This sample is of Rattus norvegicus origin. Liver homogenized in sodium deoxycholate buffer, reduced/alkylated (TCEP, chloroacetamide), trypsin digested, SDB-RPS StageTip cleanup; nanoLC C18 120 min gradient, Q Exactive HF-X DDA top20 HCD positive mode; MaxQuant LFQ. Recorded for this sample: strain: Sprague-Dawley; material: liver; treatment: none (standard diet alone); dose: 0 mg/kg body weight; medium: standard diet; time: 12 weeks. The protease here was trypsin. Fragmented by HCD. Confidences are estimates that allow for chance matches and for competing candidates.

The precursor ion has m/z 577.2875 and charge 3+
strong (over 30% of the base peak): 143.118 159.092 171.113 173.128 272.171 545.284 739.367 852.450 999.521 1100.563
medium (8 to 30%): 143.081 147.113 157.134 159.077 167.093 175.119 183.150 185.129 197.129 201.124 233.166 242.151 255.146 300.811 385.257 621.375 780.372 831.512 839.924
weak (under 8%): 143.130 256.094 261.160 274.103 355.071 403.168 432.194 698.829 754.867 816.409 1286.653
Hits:
* VAASDWTFLH(+57.02)C(+57.02)LPR	strong
Modifications: carbamidomethylation on H10 and carbamidomethylation on C11
Molecular formula: C78H116N22O21S
Error: +0.0 ppm
Share of listed intensity explained: 73%
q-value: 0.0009
Species: Rattus norvegicus
Order taken from the database: V1-A2, S4-D5
Peak identities: 143.081 [AA internal] | 143.118 [a2] | 159.077 [AS internal] | 159.092 [imm. W] | 171.113 [b2] | 175.119 [y1] | 233.166 [FL-28 internal] | 242.151 [b3] | 255.146 [y2-17] | 256.094 [ASD-18 internal] | 261.160 [FL internal] | 272.171 [y2] | 274.103 [ASD internal] | 385.257 [y3] | 545.284 [y4] | 739.367 [y5] | 780.372 [y12^2] | 852.450 [y6] | 999.521 [y7] | 1100.563 [y8] | 1286.653 [y9]